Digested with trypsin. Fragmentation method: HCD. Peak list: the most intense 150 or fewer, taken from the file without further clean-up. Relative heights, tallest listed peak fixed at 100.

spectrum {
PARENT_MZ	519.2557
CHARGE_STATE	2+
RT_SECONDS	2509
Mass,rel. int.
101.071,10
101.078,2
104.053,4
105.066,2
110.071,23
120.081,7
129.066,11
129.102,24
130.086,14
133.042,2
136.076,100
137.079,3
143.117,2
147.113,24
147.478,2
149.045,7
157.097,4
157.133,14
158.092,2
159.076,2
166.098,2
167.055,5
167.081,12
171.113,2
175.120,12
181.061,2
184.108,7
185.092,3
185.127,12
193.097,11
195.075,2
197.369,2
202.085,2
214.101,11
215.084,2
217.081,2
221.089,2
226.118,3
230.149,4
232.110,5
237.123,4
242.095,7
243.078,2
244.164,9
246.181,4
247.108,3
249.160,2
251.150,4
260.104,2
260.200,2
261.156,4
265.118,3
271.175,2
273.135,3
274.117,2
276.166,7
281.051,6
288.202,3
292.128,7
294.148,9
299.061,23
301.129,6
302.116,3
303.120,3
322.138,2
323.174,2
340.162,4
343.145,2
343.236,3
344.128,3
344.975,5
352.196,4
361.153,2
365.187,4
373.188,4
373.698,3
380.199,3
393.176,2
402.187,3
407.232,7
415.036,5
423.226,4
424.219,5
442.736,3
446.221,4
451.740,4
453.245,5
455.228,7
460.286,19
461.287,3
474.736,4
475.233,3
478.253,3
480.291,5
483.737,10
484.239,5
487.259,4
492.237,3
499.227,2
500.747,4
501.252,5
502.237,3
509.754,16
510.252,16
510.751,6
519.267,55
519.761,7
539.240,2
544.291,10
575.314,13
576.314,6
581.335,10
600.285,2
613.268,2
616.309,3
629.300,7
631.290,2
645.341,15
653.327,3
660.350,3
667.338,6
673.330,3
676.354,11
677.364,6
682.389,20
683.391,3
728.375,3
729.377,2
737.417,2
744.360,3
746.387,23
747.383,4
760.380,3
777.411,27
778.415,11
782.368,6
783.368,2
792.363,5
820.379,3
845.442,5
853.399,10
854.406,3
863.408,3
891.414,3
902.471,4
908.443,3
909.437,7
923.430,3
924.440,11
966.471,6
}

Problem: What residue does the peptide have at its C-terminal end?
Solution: Lysine [K].

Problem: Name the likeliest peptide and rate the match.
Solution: AGYTTHLM(ox)K, very high, 99%

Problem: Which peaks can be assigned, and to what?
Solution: y1 at 147.113; y2 at 294.148; y3 at 407.232; y4 at 544.291; y5 at 645.341; y5++ at 323.174; y6 at 746.387; y6++ at 373.698; y7++ at 455.228; y8 at 966.471; y8++ at 483.737; b2 at 129.066; b3 at 292.128; b4 at 393.176; b6 at 631.290; b7 at 744.360; y1-H2O at 129.102; y1-NH3 at 130.086; y2-CH4SO at 230.149; y3-CH4SO at 343.236; y4-CH4SO at 480.291; y6-CH4SO at 682.389; y6-H2O at 728.375; y6-NH3++ at 365.187; y7-CH4SO++ at 423.226; y7-H2O++ at 446.221; y8-CH4SO at 902.471; y8-CH4SO++ at 451.740; y8-H2O++ at 474.736; b3-H2O at 274.117; b6-H2O at 613.268; a2 at 101.071; precursor-CH4SO++ at 487.259; int GYT at 322.138; int TTH at 340.162; int THL at 352.196; int TTHL at 453.245; imm(M) at 104.053; imm(H) at 110.071; imm(Y) at 136.076; imm(Y) 13C at 137.079; y8++ 13C at 484.239; y6-CH4SO 13C at 683.391; y6-H2O 13C at 729.377; y6 13C at 747.383

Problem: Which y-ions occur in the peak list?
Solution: y1, y2, y3, y4, y5, y6, y7 and y8.

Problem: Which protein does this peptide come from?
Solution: Small ribosomal subunit protein eS17 (RPS17B, A0A1D8PEY9, Candida albicans), residues 51 to 59.